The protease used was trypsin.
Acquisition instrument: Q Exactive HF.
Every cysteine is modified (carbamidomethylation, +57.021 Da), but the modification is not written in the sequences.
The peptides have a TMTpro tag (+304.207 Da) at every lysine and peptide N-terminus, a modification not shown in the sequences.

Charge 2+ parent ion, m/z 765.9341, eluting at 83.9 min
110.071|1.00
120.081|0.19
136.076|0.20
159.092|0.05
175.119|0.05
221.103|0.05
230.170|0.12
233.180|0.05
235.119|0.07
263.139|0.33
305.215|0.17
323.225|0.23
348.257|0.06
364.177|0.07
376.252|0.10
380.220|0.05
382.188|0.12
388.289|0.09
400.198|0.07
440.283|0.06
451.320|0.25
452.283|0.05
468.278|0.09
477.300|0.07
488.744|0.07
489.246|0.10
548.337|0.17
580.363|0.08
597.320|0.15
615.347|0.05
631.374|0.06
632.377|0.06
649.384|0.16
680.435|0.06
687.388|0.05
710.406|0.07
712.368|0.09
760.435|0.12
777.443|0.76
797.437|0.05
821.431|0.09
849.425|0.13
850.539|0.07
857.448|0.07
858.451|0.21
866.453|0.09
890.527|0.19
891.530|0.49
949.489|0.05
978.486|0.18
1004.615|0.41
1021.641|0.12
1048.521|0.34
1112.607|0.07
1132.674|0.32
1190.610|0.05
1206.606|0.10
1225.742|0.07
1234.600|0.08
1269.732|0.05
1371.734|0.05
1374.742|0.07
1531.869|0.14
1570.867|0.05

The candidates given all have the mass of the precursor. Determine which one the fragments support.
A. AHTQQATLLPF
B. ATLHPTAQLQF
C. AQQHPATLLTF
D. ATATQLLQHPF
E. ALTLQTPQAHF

D, which is ATATQLLQHPF.

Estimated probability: 99%
Matched peaks: 110.071 imm. H, 777.443 b5, 263.139 y2, 120.081 imm. F, 890.527 b6, 548.337 b3, 305.215 cleaved tag, 649.384 b4, 382.188 y3-H2O, 376.252 b1, 400.198 y3, 477.300 b2, 348.257 a1, 631.374 b4-H2O